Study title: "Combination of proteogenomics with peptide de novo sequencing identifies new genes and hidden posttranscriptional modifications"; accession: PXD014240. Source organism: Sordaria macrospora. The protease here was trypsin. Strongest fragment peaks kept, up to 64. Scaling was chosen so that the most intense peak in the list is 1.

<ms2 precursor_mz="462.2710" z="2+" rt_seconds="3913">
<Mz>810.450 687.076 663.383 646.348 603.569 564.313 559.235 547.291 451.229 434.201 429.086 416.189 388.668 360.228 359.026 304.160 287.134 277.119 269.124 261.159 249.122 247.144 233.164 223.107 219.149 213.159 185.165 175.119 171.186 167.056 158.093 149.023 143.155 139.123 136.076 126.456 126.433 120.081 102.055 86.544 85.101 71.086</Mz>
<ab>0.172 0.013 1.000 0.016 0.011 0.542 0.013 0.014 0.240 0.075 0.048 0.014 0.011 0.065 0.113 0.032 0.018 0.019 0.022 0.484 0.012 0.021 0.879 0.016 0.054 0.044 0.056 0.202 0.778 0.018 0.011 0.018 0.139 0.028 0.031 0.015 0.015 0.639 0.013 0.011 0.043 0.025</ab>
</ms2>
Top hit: LFVLFER [99%]
PTMs: none
Formula: C46H70N10O10
Calculated monoisotopic mass: 922.5276 Da
Mass error: -0.2 ppm
Matched intensity: 77%
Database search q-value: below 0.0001
Precursor neutral mass: 922.527 Da
Order not shown by the fragments: none
Peak identities: y1 (175.12) | y2 (304.16) | y3 (451.23) | y4 (564.31) | y5 (663.38) | y6 (810.45) | b2 (261.16) | b3 (360.23) | y1-NH3 (158.09) | y2-NH3 (287.13) | y3-NH3 (434.20) | y4-NH3 (547.29) | a2 (233.16) | internal VL-CO (185.17) | internal VL (213.16) | internal FV-CO (219.15) | internal FV (247.14) | internal FE-CO (249.12) | internal FE (277.12) | imm. E (102.06) | imm. F (120.08)